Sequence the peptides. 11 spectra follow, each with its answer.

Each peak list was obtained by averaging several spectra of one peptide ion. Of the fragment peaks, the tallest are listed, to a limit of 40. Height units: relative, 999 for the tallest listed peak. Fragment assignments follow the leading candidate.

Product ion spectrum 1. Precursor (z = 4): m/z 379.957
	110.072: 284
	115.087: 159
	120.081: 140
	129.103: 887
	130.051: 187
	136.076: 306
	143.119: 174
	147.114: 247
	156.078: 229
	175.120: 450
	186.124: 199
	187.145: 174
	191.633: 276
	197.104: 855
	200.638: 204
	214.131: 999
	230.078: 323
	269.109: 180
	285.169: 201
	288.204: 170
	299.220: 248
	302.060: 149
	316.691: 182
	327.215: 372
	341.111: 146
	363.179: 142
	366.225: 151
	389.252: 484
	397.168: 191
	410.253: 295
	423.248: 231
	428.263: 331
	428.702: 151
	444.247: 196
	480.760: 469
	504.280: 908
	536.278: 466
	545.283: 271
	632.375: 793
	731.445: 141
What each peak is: 175.120 (y(1)); 288.204 (y(2)); 389.252 (y(3)); 504.280 (y(4)); 632.375 (y(5)); 316.691 (y(5)^2); 731.445 (y(6)); 366.225 (y(6)^2); 423.248 (y(7)^2); 480.760 (y(8)^2); 545.283 (y(9)^2); 214.131 (b(2)); 327.215 (b(3)); 428.263 (b(4)); 186.124 (y(3)-H2O^2); 536.278 (y(9)-H2O^2); 197.104 (b(2)-NH3); 410.253 (b(4)-H2O); 299.220 (a(3)); 230.078 (int(DN)); 444.247 (int(VKDT))
Suggested sequence: GRLTEDNVKDTLR
Confidence: almost certain
Other contenders: nothing close

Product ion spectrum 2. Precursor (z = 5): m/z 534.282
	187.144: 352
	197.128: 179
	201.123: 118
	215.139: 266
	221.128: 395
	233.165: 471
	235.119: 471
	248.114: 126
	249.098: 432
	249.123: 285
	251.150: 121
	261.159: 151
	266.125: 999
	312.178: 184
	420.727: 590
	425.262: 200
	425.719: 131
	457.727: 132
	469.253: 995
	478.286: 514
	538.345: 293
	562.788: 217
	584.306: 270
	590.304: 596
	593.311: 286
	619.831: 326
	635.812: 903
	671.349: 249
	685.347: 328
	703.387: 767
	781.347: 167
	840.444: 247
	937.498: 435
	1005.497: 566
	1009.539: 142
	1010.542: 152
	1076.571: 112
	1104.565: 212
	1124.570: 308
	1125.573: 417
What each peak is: 590.304 (y(5)); 703.387 (y(6)); 840.444 (y(7)); 420.727 (y(7)^2); 937.498 (y(8)); 469.253 (y(8)^2); 593.311 (y(10)^2); 266.125 (b(2)); 457.727 (b(8)^2); 635.812 (b(12)^2); 685.347 (b(13)^2); 584.306 (y(10)-H2O^2); 248.114 (b(2)-H2O); 249.098 (b(2)-NH3); 221.128 (int(FT-CO)); 233.165 (int(IF-CO)); 235.119 (int(PH)); 249.123 (int(FT)); 251.150 (int(HL)); 261.159 (int(IF))
Suggested sequence: HQPEIATHLGADVIFTPHLGNFPR
Confidence: highly likely
Other contenders: nothing close

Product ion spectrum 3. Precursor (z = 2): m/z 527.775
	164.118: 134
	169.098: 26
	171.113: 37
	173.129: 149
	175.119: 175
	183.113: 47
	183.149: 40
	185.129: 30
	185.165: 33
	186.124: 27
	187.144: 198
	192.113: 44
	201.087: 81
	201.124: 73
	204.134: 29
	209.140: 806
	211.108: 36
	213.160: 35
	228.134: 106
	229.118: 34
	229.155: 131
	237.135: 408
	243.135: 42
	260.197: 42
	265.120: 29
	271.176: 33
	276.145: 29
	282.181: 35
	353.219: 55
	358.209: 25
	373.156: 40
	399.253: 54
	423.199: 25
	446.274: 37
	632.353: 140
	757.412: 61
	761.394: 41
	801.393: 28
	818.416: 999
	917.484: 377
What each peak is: 175.119 (y(1)); 446.274 (y(4)); 632.353 (y(5)); 761.394 (y(6)); 818.416 (y(7)); 917.484 (y(8)); 237.135 (b(2)); 423.199 (b(4)); 271.176 (y(2)-NH3); 358.209 (y(3)-NH3); 801.393 (y(7)-NH3); 276.145 (b(3)-H2O); 209.140 (a(2)); 173.129 (int(SL-CO)); 183.113 (int(SL-H2O)); 201.124 (int(SL)); 373.156 (int(GEW))
Suggested sequence: HVGEWASLR
Confidence: almost certain
Other contenders: nothing close

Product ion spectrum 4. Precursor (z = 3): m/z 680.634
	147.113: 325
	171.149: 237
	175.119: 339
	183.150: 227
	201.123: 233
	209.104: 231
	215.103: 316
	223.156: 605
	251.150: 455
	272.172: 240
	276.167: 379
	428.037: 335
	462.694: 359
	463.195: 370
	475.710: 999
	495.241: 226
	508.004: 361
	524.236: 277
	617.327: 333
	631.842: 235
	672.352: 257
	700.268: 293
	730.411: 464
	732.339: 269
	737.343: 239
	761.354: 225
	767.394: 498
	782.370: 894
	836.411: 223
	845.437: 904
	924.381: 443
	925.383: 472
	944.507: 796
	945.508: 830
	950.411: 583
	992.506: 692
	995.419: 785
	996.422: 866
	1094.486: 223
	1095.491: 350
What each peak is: 175.119 (y(1)); 251.150 (b(2)); 950.411 (b(8)); 475.710 (b(8)^2); 524.236 (b(9)^2); 924.381 (b(15)-H2O^2); 223.156 (a(2))
Suggested sequence: HIAHDFNDPLTWSH(ph)NR
Confidence: highly likely
Other contenders: nothing close

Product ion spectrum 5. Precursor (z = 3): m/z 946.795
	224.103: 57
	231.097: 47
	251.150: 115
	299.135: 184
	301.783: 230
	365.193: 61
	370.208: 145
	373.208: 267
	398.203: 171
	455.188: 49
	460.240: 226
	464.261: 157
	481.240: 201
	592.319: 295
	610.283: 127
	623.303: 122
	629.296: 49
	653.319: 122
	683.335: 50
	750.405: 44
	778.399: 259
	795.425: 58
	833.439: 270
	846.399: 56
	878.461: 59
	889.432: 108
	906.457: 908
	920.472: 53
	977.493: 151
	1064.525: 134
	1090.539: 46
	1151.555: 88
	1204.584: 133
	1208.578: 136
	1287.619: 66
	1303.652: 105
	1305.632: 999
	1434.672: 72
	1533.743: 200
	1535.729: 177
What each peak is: 373.208 (y(3)); 460.240 (y(4)); 623.303 (y(5)); 833.439 (y(7)); 920.472 (y(8)); 977.493 (y(9)); 1064.525 (y(10)); 1151.555 (y(11)); 1208.578 (y(12)); 1305.632 (y(13)); 653.319 (y(13)^2); 1434.672 (y(14)); 1535.729 (y(15)); 251.150 (b(2)); 365.193 (b(3)); 464.261 (b(4)); 592.319 (b(5)); 778.399 (b(6)); 906.457 (b(7)); 1090.539 (b(9)); 1204.584 (b(11)); 1303.652 (b(12)); 1533.743 (b(14)); 1287.619 (y(13)-H2O); 889.432 (b(7)-NH3); 750.405 (a(6)); 878.461 (a(7)); 231.097 (int(TE)); 299.135 (int(PSGG)); 398.203 (int(PSGGV))
Suggested sequence: HLNVQWQPSGGVTEPGSSGSPIYSPEK
Confidence: almost certain
Other contenders: nothing close

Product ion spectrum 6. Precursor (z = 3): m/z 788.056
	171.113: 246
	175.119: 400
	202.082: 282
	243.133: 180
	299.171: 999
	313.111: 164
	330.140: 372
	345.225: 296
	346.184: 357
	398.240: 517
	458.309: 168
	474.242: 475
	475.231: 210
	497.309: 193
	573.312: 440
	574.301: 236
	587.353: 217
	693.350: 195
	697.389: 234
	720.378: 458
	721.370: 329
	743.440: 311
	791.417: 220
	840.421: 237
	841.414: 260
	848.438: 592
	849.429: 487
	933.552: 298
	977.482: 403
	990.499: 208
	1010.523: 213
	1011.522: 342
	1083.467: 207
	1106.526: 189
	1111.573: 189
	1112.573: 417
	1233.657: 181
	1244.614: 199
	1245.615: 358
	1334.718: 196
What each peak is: 175.119 (y(1)); 475.231 (y(4)); 574.301 (y(5)); 721.370 (y(6)); 849.429 (y(8)); 171.113 (b(2)); 299.171 (b(3)); 398.240 (b(4)); 497.309 (b(5)); 697.389 (b(7)); 330.140 (y(3)-NH3)
Suggested sequence: GIQVVEAIN(deam)GATTEEGAFVQGN(deam)R
Confidence: highly likely
Other contenders: nothing close

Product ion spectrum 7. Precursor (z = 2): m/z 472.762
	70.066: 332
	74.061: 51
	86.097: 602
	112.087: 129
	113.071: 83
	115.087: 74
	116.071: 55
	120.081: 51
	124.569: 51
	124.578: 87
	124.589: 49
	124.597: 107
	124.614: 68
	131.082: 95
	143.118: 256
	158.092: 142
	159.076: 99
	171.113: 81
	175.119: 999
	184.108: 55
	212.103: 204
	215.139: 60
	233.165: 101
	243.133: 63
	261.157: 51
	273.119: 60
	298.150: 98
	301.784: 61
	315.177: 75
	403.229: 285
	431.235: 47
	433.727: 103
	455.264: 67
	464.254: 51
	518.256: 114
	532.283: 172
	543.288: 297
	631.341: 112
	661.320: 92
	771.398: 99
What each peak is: 175.119 (y(1)); 431.235 (y(4)); 532.283 (y(5)); 661.320 (y(6)); 171.113 (b(2)); 158.092 (y(1)-NH3); 143.118 (a(2)); 215.139 (int(IE-CO)); 243.133 (int(IE)); 74.061 (imm. T); 86.097 (imm. L/I); 112.087 (imm. R-NH3)
Suggested sequence: GIIETAQGR
Confidence: almost certain
Other contenders: nothing close

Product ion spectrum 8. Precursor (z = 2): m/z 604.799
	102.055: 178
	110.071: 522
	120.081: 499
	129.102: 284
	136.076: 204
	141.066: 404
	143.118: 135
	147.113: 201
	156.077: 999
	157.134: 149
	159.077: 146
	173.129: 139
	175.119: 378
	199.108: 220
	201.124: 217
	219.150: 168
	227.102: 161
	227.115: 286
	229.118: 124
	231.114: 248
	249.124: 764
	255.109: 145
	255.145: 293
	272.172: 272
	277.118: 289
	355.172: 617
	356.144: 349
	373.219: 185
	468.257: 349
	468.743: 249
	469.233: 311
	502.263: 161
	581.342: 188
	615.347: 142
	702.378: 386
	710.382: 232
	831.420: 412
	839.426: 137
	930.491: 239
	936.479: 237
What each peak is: 156.077 (y(1)); 227.115 (y(2)); 355.172 (y(4)); 468.257 (y(5)); 581.342 (y(6)); 710.382 (y(7)); 839.426 (y(8)); 936.479 (y(9)); 468.743 (y(9)^2); 159.077 (b(2)); 141.066 (b(2)-H2O); 255.109 (b(3)-H2O); 356.144 (int(PEE)); 469.233 (int(PEEL)); 102.055 (imm. E); 110.071 (imm. H)
Suggested sequence: GTNPEELIGAAH
Confidence: almost certain
Other contenders: nothing close

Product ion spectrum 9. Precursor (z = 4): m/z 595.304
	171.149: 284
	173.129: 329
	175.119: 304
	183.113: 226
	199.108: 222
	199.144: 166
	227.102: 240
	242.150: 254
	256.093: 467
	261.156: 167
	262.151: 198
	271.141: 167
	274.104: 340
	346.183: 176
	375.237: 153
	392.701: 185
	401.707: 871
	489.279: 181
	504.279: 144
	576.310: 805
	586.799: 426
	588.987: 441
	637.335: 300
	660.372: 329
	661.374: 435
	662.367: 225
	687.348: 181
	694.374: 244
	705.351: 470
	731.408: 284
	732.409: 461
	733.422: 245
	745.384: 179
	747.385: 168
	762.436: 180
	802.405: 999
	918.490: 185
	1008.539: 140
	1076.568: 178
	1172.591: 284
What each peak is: 175.119 (y(1)); 262.151 (y(2)); 375.237 (y(3)); 489.279 (y(4)); 576.310 (y(5)); 705.351 (y(6)); 802.405 (y(7)); 401.707 (y(7)^2); 745.384 (y(20)^3); 274.104 (b(3)); 687.348 (y(6)-H2O); 392.701 (y(7)-H2O^2); 256.093 (b(3)-H2O); 637.335 (b(12)-H2O^2); 199.108 (int(PE-CO)); 227.102 (int(PE)); 662.367 (int(PHKIEG))
Suggested sequence: GSEVQSLDPHKIEGVPESNISR
Confidence: highly likely
Other contenders: nothing close

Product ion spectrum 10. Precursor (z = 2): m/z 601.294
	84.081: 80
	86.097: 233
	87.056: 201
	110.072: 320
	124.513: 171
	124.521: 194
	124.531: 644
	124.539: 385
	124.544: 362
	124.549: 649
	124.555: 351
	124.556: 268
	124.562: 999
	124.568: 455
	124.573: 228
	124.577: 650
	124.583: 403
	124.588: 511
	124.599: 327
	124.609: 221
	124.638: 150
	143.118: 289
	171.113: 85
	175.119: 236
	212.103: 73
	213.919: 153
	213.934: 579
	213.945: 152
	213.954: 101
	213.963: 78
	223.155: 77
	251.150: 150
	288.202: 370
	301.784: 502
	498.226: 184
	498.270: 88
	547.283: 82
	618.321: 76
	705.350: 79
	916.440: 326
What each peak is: 175.119 (y(1)); 288.202 (y(2)); 547.283 (y(5)); 618.321 (y(6)); 705.350 (y(7)); 916.440 (y(9)); 171.113 (b(2)); 143.118 (a(2)); 86.097 (imm. L/I); 87.056 (imm. N)
Suggested sequence: GLN(deam)PNSAGSDIR
Confidence: almost certain
Other contenders: nothing close

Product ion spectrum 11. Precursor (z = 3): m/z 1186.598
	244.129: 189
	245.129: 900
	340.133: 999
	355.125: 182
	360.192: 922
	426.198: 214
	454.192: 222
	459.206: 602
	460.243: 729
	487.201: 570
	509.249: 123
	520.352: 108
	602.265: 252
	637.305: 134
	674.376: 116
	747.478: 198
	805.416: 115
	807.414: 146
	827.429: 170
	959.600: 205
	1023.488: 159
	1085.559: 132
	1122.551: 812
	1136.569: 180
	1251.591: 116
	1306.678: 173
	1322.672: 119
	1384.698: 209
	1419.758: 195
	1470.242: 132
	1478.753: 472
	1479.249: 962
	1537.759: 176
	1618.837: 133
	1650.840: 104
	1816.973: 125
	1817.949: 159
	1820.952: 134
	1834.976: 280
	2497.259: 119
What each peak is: 509.249 (b(5)); 637.305 (b(6)); 807.414 (b(8)); 1023.488 (b(10)); 1136.569 (b(11)); 1306.678 (b(13)); 1419.758 (b(14)); 1834.976 (b(18)); 459.206 (y(4)-NH3); 1816.973 (b(18)-H2O); 1817.949 (b(18)-NH3)
Suggested sequence: GHSNIQGLTDLGLLSQSLPGYM(ox)TLPSEKQTDLQ
Confidence: highly likely
Other contenders: nothing close

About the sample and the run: The specimen is from Escherichia coli. The method of fragmentation was HCD.